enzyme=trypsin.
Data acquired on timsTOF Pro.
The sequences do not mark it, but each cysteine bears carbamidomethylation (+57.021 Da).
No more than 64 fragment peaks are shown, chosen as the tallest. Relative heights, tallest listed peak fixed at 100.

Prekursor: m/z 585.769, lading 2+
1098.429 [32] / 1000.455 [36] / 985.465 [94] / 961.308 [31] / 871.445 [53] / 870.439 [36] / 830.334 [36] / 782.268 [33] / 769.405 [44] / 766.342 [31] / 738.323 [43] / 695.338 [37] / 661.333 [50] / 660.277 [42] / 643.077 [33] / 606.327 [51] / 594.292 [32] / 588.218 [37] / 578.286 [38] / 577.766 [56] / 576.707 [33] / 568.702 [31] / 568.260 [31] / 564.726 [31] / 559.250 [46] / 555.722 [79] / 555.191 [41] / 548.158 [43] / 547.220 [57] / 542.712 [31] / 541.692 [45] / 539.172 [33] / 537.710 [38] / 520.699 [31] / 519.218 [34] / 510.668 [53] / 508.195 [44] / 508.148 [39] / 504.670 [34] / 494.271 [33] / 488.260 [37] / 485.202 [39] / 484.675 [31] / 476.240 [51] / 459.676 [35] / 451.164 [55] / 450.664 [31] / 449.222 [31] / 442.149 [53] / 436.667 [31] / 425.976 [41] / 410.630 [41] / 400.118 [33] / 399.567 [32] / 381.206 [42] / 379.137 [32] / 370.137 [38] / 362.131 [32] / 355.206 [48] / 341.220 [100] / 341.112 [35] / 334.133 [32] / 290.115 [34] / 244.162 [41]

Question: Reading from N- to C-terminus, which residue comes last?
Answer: Lysine (K).

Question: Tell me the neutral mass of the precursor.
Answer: 1169.523 Da [(m/z − 1.00728) × 2].

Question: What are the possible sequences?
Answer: {"GQDTYQHPPK": "fairly high, 90%"}

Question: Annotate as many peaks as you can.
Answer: {"341.220": "y3", "985.465": "y8", "547.220": "b5-18", "606.327": "y5", "769.405": "y6", "244.162": "y2", "830.334": "b7", "870.439": "y7"}

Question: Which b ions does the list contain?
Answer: b7.

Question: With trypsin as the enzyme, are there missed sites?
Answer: None present.